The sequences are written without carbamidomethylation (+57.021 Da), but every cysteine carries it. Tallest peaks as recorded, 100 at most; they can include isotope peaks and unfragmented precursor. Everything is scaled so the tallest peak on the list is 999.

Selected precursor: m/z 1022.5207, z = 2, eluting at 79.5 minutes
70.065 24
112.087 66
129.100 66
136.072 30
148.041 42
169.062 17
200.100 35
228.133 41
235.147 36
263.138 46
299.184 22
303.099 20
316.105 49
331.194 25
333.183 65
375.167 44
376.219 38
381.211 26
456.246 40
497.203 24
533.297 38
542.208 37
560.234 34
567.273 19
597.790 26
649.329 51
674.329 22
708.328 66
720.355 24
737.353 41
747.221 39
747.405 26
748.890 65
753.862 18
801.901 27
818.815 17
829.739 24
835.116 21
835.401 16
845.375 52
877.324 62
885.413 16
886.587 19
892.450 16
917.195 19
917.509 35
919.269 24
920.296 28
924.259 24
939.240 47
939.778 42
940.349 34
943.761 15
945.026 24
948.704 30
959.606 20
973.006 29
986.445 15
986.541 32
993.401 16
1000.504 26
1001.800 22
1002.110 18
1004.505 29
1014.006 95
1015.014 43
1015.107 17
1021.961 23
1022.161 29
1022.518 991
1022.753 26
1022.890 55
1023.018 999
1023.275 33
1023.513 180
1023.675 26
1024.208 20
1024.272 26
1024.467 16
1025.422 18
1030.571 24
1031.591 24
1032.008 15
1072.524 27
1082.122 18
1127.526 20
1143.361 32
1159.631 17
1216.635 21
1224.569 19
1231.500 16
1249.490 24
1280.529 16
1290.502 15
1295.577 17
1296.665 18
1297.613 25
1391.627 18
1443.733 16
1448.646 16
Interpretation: VYLGDEAHELGLVDSLGTR (very strong)
PTMs: none; Chemical formula: C89H142N24O31; Cleavages seen: 11 of 18; Taxon: Haloferax mediterranei; Measured neutral mass: 2043.027 Da; Residues the ladder does not order: G4-D5, E6-A7, G11-L12, V13-D14, S15-L16, G17-R19
Labelled peaks: 333.183: y3 +GTR, 533.297: y5 +SL, 747.405: y7 +VD, 917.509: y9 +GL, 1030.571: y10 +L, 1159.631: y11 +E, 1296.665: y12 +H, 748.890: y14^2+ +EA, 973.006: y18^2+, 263.138: b2 +VY, 376.219: b3 +L, 885.413: b8, 1127.526: b10 +EL, 649.329: b12^2+ +GL, 235.147: a2, 1014.006: prec-NH3^2+, 1022.518: prec^2+, 112.087: imm(R-NH3), 1023.018: prec^2+ M+1, 1023.513: prec^2+ M+2

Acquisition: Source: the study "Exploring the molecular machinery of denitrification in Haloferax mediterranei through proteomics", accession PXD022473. Organism: Haloferax mediterranei ATCC 33500. Sample details: strain: R-4 (ATCC 33500); material: membrane fraction (detergent micelles); genotype: wild type; treatment: anaerobic with 50 mM nitrate (denitrifying); time: 6 days anaerobic incubation; medium: 20% salt water with 0.5% yeast extract; extract: Triton X-100 solubilised membrane proteins; method: reversed-phase peptide LC, positive ESI QTOF, Auto MS/MS. Digestion protease: trypsin. Acquired with CID fragmentation.